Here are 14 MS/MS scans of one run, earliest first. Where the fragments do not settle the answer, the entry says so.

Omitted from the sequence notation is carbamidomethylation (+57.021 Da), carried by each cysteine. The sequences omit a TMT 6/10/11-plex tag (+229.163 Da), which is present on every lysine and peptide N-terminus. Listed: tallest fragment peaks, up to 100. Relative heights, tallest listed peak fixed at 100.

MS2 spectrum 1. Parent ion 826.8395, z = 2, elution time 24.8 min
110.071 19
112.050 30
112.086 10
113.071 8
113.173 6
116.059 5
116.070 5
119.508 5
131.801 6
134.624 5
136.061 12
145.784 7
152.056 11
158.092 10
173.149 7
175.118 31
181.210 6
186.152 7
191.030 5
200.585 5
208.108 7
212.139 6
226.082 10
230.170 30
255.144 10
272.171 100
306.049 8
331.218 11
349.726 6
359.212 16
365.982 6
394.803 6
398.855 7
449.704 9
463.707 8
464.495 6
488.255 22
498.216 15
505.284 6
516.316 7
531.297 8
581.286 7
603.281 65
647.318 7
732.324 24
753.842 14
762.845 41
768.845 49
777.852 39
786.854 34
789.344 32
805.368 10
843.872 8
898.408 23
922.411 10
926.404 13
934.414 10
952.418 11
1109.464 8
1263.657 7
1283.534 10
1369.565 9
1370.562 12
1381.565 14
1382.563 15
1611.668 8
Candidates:
* EEDEGHSNSS(+79.97)PR	fair
* EEDEGHS(+79.97)NSSPR	speculative
Explained peaks, assuming the first:
110.071 Imm-H
112.086 Imm-R-NH3
158.092 y1-NH3
175.118 y1
230.170 cleaved tag
255.144 y2-NH3
272.171 y2
331.218 a1
359.212 b1
463.707 b6(2+)
488.255 b2
498.216 b7-H2O(2+)
603.281 b3
732.324 b4
777.852 p-H3PO4(2+)
789.344 b5
898.408 a6
926.404 b6
952.418 y9-H3PO4
1109.464 b8-H2O
1283.534 b10-H3PO4

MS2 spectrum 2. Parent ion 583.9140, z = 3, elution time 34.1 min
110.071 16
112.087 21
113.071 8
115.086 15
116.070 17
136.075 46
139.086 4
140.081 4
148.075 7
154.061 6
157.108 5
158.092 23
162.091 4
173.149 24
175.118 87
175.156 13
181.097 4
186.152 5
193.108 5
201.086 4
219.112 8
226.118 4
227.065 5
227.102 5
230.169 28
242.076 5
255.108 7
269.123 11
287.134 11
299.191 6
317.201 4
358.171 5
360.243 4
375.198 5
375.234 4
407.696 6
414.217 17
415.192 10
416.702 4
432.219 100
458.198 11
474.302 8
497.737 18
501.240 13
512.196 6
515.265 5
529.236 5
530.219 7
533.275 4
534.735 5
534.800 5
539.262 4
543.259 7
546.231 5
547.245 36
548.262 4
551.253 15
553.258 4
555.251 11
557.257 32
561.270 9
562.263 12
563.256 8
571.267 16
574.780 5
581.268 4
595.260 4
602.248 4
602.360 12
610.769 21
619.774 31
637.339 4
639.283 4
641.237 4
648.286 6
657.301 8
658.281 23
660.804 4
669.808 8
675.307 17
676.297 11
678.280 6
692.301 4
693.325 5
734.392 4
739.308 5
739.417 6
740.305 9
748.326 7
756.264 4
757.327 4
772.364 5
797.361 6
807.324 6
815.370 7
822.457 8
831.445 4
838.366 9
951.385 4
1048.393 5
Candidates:
* SDEDRY(+79.97)QN(+0.98)GAER	fair
Explained peaks:
112.087 Imm-R-NH3
136.075 Imm-Y
157.108 y1-H2O
158.092 y1-NH3
175.118 y1
201.086 int(AE)
230.169 cleaved tag
287.134 y2-NH3
317.201 b1
358.171 y3-NH3
375.198 y3
407.696 b5-H2O(2+)
414.217 b2-H2O
415.192 y4-NH3
416.702 b5(2+)
432.219 y4
529.236 y5-H2O
530.219 y5-NH3
533.275 a3
543.259 b3-H2O
547.245 y5
551.253 p-H3PO4(3+)
561.270 b3
602.248 b7(2+)
658.281 b4-H2O
675.307 y6
676.297 b4
815.370 b5-NH3

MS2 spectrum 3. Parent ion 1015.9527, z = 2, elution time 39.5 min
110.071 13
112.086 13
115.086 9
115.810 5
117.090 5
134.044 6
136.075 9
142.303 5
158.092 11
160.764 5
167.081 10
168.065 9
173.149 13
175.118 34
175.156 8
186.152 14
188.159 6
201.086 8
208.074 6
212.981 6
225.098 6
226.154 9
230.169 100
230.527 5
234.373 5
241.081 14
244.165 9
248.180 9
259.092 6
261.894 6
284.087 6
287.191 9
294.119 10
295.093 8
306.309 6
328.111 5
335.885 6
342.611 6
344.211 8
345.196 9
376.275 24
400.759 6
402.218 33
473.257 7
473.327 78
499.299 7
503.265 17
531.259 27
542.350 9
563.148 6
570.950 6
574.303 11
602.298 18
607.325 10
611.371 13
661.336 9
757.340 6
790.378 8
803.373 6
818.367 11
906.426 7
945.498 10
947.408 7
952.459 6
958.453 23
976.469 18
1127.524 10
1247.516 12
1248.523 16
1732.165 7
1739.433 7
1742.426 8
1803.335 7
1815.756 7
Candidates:
* GDEASEEGQN(+0.98)GS(+79.97)SPK	fair
* GDEASEEGQNGSS(+79.97)PK via the M+1 peak	speculative
Explained peaks, assuming the first:
230.169 cleaved tag
287.191 b1
376.275 y1
402.218 b2
473.327 y2
503.265 a3
531.259 b3
542.350 y3-H2O
574.303 a4
602.298 b4
790.378 a6
818.367 b6
947.408 b7
1247.516 b10
1248.523 b10 13C

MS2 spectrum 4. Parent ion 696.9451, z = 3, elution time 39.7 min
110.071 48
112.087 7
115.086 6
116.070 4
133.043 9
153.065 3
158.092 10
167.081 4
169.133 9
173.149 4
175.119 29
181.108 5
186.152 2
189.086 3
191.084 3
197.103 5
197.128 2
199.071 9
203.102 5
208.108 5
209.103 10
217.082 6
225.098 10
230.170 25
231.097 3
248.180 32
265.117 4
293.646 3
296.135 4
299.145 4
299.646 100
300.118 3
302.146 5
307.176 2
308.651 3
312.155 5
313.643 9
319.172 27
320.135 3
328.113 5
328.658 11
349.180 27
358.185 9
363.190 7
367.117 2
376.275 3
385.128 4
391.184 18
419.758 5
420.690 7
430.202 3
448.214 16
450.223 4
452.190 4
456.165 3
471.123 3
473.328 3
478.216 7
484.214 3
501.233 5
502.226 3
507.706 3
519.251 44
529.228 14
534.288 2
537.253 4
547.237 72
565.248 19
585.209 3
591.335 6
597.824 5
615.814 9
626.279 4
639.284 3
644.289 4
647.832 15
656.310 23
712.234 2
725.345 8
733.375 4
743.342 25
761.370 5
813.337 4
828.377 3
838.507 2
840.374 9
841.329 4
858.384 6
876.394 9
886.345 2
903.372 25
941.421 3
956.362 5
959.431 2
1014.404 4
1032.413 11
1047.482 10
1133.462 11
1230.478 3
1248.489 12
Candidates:
* CSS(+79.97)PVDTECSHAEGSR via the M+1 peak	fair
* CS(+79.97)SPVDTECSHAEGSR via the M+1 peak	speculative
Explained peaks, assuming the first:
110.071 Imm-H
112.087 Imm-R-NH3
133.043 Imm-C(cam)
158.092 y1-NH3
175.119 y1
230.170 cleaved tag
296.135 int(SHA)
302.146 y3-NH3
312.155 int(PVD)
319.172 y3
328.658 y6(2+)
367.117 int(CSH-H2O)
385.128 int(CSH)
430.202 y4-H2O
448.214 y4
452.190 y8(2+)
456.165 int(CSHA)
502.226 y5-NH3
507.706 y9-H2O(2+)
519.251 y5
639.284 y6-NH3
656.310 y6
743.342 y7
886.345 y8-NH3
903.372 y8
1014.404 y9-H2O
1032.413 y9
1133.462 y10
1230.478 y11-H2O
1248.489 y11

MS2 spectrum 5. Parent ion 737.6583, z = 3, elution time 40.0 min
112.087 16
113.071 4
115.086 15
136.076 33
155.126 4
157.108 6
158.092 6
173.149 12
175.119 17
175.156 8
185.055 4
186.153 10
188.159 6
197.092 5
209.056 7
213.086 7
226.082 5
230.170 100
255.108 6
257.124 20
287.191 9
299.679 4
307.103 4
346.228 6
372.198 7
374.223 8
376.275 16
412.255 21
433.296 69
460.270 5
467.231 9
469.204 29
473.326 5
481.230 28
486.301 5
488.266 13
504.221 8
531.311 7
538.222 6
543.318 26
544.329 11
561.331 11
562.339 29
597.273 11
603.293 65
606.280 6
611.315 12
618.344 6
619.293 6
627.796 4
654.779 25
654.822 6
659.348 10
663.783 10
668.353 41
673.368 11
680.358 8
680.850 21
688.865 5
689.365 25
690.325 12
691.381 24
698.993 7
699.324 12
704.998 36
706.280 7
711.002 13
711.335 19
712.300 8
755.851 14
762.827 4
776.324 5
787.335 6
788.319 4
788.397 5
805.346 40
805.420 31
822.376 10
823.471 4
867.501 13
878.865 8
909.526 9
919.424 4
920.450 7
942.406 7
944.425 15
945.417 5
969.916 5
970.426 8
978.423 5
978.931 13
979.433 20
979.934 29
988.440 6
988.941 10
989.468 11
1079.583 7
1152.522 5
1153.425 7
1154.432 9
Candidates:
* GSNDSDRYS(+79.97)DNEEGK	firm
Modified residues: phosphorylation on S9 | Backbone bonds with an ion: 13 of 14 | Order not fixed by the main ion series: Y8-S9
Explained peaks:
112.087 Imm-R-NH3
136.076 Imm-Y
230.170 cleaved tag
287.191 b1
346.228 a2
374.223 b2
376.275 y1
433.296 y2
460.270 a3
481.230 b7(2+)
488.266 b3
544.329 y3-H2O
562.339 y3
597.273 b9-H3PO4(2+)
603.293 b4
654.779 b10-H3PO4(2+)
654.822 y9-H3PO4(2+)
673.368 y4-H2O
690.325 b5
691.381 y4
704.998 p-H3PO4(3+)
755.851 y11-H3PO4(2+)
776.324 b12-H3PO4(2+)
787.335 b6-H2O
788.319 b6-NH3
788.397 y5-NH3
805.346 b6
805.420 y5
920.450 y6
944.425 b7-NH3
989.468 y7-H3PO4

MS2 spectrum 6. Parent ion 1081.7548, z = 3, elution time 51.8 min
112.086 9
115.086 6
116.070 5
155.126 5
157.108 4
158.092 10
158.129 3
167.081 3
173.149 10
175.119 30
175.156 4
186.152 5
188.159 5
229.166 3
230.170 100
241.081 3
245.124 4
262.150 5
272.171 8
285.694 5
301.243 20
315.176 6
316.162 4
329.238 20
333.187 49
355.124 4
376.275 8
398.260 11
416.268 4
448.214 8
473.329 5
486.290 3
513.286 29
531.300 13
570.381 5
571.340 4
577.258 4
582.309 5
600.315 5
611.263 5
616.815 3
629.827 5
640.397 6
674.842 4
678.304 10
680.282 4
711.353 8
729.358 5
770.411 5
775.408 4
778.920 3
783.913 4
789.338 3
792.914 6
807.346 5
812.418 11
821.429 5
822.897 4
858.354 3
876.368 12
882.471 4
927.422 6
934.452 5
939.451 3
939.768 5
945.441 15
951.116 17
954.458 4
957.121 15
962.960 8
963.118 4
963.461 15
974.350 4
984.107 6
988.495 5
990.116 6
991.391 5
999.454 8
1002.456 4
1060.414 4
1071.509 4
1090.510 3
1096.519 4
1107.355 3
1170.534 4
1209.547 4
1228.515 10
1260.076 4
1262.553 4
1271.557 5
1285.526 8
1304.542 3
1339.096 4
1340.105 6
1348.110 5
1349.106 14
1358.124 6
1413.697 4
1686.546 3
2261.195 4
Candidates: none found

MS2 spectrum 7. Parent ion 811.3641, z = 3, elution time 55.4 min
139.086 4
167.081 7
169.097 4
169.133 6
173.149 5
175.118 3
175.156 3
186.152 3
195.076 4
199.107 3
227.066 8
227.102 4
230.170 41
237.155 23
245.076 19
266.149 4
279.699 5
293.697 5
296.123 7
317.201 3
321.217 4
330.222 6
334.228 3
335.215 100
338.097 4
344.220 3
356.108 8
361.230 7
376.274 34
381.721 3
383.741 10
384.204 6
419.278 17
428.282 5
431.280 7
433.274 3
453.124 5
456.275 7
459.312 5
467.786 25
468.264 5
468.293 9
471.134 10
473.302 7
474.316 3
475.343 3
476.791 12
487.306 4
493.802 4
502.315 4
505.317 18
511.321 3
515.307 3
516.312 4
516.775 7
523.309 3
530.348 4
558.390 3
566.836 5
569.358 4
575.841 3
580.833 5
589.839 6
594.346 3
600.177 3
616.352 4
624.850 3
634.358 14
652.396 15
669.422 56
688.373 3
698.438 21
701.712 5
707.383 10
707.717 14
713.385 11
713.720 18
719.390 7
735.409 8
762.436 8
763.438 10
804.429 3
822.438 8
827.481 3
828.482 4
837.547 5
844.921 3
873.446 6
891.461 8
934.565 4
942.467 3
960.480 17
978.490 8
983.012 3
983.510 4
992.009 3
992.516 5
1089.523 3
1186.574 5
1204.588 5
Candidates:
* SRLT(+79.97)PVS(+79.97)PESS(+79.97)STEEK	fair
* SRLT(+79.97)PVS(+79.97)PES(+79.97)SSTEEK	speculative
Explained peaks, assuming the first:
199.107 int(PE-CO)
227.102 int(PE)
230.170 cleaved tag
237.155 b2(2+)
293.697 b3(2+)
317.201 b1
335.215 b4-H3PO4(2+)
376.274 y1
383.741 b5-H3PO4(2+)
384.204 b4(2+)
433.274 b6-H3PO4(2+)
456.275 b2-NH3
473.302 b2
487.306 y2-H2O
505.317 y2
516.775 b7-H3PO4(2+)
558.390 a3
569.358 b3-NH3
616.352 y3-H2O
634.358 y3
669.422 b4-H3PO4
735.409 y4
804.429 y5-H2O
822.438 y5
891.461 y6-H3PO4
978.490 y7-H3PO4
1204.588 y9-H3PO4

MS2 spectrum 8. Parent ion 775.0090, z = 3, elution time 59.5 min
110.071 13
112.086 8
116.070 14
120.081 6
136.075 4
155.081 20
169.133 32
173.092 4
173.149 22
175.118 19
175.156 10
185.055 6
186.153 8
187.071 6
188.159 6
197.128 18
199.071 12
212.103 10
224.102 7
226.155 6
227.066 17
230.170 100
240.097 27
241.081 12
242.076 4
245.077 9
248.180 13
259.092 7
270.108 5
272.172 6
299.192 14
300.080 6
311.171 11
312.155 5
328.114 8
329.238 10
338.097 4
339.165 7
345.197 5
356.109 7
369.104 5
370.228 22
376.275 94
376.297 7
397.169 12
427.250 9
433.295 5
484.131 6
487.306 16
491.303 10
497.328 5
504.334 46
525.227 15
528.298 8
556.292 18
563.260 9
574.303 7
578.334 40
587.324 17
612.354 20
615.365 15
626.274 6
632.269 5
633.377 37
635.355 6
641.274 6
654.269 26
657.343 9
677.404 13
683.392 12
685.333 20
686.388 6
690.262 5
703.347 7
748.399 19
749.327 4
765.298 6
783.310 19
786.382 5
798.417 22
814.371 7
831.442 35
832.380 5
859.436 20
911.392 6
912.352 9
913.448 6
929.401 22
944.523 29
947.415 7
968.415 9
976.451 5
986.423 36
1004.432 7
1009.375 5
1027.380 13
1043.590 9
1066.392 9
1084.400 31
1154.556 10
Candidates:
* S(+79.97)AGEEEDGPVLT(+79.97)DEQK via the M+1 peak	firm
Modified residues: phosphorylation on S1 and phosphorylation on T12 | Backbone bonds with an ion: 11 of 15 | Order not fixed by the main ion series: A2-G3, P9-T12
Explained peaks:
155.081 int(GP)
169.133 int(PV-CO)
187.071 int(GE)
197.128 int(PV)
227.066 int(ED-H2O)
230.170 cleaved tag
241.081 int(EE-H2O)
245.077 int(ED)
259.092 int(EE)
270.108 int(DGP)
370.228 b2-H3PO4
376.275 y1
397.169 b1
427.250 b3-H3PO4
487.306 y2-NH3
504.334 y2
525.227 b3
556.292 b4-H3PO4
615.365 y3-H2O
626.274 a4
633.377 y3
654.269 b4
685.333 b5-H3PO4
748.399 y4
765.298 b5-H2O
783.310 b5
814.371 b6-H3PO4
831.442 y5-H3PO4
912.352 b6
944.523 y6-H3PO4
986.423 b8-H3PO4
1009.375 b7-H2O
1027.380 b7
1043.590 y7-H3PO4
1066.392 b8-H2O
1084.400 b8

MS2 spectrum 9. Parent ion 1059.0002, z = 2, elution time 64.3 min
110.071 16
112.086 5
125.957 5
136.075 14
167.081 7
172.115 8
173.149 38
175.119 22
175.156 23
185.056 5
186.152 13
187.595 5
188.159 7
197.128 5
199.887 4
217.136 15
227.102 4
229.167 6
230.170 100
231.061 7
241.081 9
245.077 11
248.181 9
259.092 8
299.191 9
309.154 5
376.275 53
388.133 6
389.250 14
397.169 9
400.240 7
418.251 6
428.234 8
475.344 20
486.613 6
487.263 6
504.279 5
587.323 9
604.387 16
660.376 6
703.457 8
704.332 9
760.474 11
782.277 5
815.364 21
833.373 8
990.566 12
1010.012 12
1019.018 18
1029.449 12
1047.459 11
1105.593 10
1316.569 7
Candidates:
* S(+79.97)EEEEVDETGVEVK	firm
Modified residues: phosphorylation on S1 | Backbone bonds with an ion: 8 of 13 | Order not fixed by the main ion series: E2-V6, E8-T9
Explained peaks:
230.170 cleaved tag
376.275 y1
388.133 int(EEE)
397.169 b1
428.234 b2-H3PO4
475.344 y2
604.387 y3
703.457 y4
760.474 y5
815.364 b5-H3PO4
990.566 y7
1010.012 p-H3PO4(2+)
1029.449 b7-H3PO4
1105.593 y8
1316.569 b10-H3PO4

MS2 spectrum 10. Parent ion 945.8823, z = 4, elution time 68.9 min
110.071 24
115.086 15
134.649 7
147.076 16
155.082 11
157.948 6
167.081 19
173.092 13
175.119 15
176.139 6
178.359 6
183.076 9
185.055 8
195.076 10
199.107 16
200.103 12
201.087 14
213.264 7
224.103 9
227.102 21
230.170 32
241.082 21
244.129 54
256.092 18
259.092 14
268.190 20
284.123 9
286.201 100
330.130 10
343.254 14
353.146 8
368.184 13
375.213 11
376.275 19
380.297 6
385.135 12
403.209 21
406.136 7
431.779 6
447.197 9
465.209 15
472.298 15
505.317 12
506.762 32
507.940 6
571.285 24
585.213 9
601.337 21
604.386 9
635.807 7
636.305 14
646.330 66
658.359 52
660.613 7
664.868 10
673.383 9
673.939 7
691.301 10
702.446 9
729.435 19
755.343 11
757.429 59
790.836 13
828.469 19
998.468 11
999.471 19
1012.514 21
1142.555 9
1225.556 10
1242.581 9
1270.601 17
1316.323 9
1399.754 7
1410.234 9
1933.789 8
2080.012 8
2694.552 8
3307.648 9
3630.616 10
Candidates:
* LEEGVAS(+79.97)DEEAEEAQPGS(+79.97)GPS(+79.97)PEPEGSPPAHPQ	fair
* LEEGVAS(+79.97)DEEAEEAQPGSGPS(+79.97)PEPEGS(+79.97)PPAHPQ	speculative
Explained peaks, assuming the first:
110.071 Imm-H
147.076 y1
227.102 y2-NH3
230.170 cleaved tag
244.129 y2
284.123 int(PEG)
330.130 int(EEA)
343.254 b1
403.209 int(PPAH)
472.298 b2
601.337 b3
646.330 y6
658.359 b4
729.435 a5
757.429 b5
828.469 b6
998.468 y10-H2O
1012.514 b8-H3PO4
1225.556 y12-NH3
1242.581 y12
1270.601 b10-H3PO4

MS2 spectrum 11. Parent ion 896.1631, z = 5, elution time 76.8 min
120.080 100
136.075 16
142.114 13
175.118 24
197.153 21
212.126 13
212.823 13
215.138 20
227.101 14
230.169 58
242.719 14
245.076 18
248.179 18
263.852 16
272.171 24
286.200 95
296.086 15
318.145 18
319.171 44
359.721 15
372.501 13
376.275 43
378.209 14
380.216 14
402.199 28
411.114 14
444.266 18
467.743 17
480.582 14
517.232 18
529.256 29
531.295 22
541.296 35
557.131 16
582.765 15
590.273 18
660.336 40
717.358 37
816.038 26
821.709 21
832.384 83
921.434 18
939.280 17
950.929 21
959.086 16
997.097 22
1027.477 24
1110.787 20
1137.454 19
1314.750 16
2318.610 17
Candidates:
* VDSEGDFS(+79.97)ENDDAAGDFRS(+79.97)GDEEFKGEDELCDSGR via the M+2 peak	tentative
* VDSEGDFS(+79.97)EN(+0.98)DDAAGDFRS(+79.97)GDEEFKGEDELCDSGR via the M+1 peak	speculative
Explained peaks, assuming the first:
120.080 Imm-F
175.118 y1
230.169 cleaved tag
319.171 y3
444.266 b2
531.295 b3
660.336 b4
717.358 b5
832.384 b6

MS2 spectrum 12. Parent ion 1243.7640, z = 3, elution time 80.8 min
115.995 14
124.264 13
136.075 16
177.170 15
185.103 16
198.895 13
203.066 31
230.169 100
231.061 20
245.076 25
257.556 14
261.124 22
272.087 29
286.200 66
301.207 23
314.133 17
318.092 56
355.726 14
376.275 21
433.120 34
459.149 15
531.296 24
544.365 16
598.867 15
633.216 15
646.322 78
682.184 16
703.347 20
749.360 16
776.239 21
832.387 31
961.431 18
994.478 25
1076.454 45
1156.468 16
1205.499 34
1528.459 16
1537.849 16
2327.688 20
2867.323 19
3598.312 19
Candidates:
* ATEDGEEDEVS(+79.97)AGEKEQDS(+79.97)DES(+79.97)YDDS(+79.97)D	tentative
* ATEDGEEDEVS(+79.97)AGEKEQDS(+79.97)DESY(+79.97)DDS(+79.97)D	speculative
* ATEDGEEDEVS(+79.97)AGEKEQDS(+79.97)DES(+79.97)Y(+79.97)DDSD	speculative
* ATEDGEEDEVS(+79.97)AGEKEQDSDES(+79.97)Y(+79.97)DDS(+79.97)D	speculative
Explained peaks, assuming the first:
136.075 Imm-Y
203.066 y2-H3PO4
230.169 cleaved tag
231.061 int(DD)
245.076 int(ED)
301.207 b1
318.092 y3-H3PO4
433.120 y4-H3PO4
531.296 b3
646.322 b4
703.347 b5
832.387 b6
961.431 b7
994.478 b15-H3PO4(2+)
1076.454 b8
1205.499 b9

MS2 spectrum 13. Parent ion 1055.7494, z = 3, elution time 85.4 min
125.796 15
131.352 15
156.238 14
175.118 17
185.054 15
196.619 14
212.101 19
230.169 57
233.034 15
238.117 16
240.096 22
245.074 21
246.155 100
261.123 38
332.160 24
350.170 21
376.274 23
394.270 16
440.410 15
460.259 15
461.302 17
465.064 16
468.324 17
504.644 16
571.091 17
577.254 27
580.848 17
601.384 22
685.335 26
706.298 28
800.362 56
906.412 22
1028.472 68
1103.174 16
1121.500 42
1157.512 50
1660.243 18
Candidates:
* YYEDLDEVS(+79.97)STS(+79.97)S(+79.97)VSQSLESEDAR	speculative
* YYEDLDEVS(+79.97)S(+79.97)TSS(+79.97)VSQSLESEDAR	speculative
* YYEDLDEVS(+79.97)S(+79.97)TS(+79.97)SVSQSLESEDAR	speculative
* YYEDLDEVSS(+79.97)TS(+79.97)S(+79.97)VSQSLESEDAR	speculative
Explained peaks, assuming the first:
175.118 y1
230.169 cleaved tag
245.074 int(ED)
246.155 y2
577.254 y5
685.335 b3
706.298 y6
800.362 b4
906.412 y8
1028.472 b6
1121.500 y10
1157.512 b7

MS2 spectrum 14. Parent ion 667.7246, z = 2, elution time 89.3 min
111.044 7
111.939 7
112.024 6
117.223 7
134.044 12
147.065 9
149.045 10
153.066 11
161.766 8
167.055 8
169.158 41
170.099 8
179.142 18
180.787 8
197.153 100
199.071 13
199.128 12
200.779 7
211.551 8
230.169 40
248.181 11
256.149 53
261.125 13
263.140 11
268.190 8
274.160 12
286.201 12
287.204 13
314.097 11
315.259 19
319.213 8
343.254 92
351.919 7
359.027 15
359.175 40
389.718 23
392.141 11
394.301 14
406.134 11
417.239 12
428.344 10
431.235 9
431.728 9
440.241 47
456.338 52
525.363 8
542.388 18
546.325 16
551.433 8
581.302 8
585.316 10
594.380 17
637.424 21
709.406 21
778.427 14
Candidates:
* LIS(+79.97)S(+79.97)DS(+79.97)ED	good
Modified residues: phosphorylation on S3, phosphorylation on S4 and phosphorylation on S6 | Backbone bonds with an ion: 3 of 7 | Order not fixed by the main ion series: S3-E7
Explained peaks:
134.044 y1
230.169 cleaved tag
315.259 a1
343.254 b1
428.344 a2
456.338 b2
525.363 b3-H3PO4

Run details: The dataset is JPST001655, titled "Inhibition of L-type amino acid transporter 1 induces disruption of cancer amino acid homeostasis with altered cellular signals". Organism(s): Homo sapiens. Digestion protease: trypsin. The instrument was Q Exactive.